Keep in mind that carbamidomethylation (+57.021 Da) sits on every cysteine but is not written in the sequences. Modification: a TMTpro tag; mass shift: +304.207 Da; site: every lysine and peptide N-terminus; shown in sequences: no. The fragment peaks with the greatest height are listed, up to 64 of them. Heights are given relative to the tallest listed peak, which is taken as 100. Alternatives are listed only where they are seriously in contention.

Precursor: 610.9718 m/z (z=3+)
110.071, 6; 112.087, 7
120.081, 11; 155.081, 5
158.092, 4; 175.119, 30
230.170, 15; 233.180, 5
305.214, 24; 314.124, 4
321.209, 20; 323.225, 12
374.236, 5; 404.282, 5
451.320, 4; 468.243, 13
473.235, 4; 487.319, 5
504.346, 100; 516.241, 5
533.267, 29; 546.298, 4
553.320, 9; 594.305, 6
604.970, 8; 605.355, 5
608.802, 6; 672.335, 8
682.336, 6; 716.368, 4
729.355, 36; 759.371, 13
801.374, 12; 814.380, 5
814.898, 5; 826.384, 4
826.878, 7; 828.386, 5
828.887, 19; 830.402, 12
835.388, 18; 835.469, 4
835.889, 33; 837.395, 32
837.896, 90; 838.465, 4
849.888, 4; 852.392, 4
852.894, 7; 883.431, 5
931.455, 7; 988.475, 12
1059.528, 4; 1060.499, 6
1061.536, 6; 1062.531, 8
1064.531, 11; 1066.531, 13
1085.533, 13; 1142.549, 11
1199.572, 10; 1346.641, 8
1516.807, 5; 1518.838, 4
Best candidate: M[Dioxidation]FGGPGTASRPSSSR
Confidence: 90%
Mods: dioxidation on M1
Error: -4.3 ppm
Bonds covered: 8 of 14
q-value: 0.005
Measured neutral mass: 1829.894 Da
Order taken from the database: P5-G6, T7-S9, P11-S14
Assignments:
110.071, 6 = ?; 112.087, 7 = imm(R-17)
120.081, 11 = imm(F); 155.081, 5 = ?
158.092, 4 = y1-17; 175.119, 30 = y1
230.170, 15 = ?; 233.180, 5 = ?
305.214, 24 = whole tag; 314.124, 4 = ?
321.209, 20 = ?; 323.225, 12 = ?
374.236, 5 = ?; 404.282, 5 = ?
451.320, 4 = ?; 468.243, 13 = b1
473.235, 4 = ?; 487.319, 5 = ?
504.346, 100 = ?; 516.241, 5 = y5-17
533.267, 29 = y5; 546.298, 4 = ?
553.320, 9 = ?; 594.305, 6 = ?
604.970, 8 = parent-18^3; 605.355, 5 = ?
608.802, 6 = y13^2; 672.335, 8 = b3
682.336, 6 = y14^2; 716.368, 4 = ?
729.355, 36 = b4; 759.371, 13 = y7-17
801.374, 12 = ?; 814.380, 5 = ?
814.898, 5 = ?; 826.384, 4 = ?
826.878, 7 = ?; 828.386, 5 = ?
828.887, 19 = ?; 830.402, 12 = y8-17
835.388, 18 = ?; 835.469, 4 = ?
835.889, 33 = ?; 837.395, 32 = ?
837.896, 90 = ?; 838.465, 4 = ?
849.888, 4 = ?; 852.392, 4 = ?
852.894, 7 = ?; 883.431, 5 = b6
931.455, 7 = y9-17; 988.475, 12 = y10-17
1059.528, 4 = ?; 1060.499, 6 = ?
1061.536, 6 = ?; 1062.531, 8 = ?
1064.531, 11 = ?; 1066.531, 13 = ?
1085.533, 13 = y11-17; 1142.549, 11 = b9
1199.572, 10 = y13-17; 1346.641, 8 = y14-17
1516.807, 5 = ?; 1518.838, 4 = ?

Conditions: Species: Homo sapiens. The proteins had been digested by trypsin. Setup: Orbitrap Exploris 480, HCD.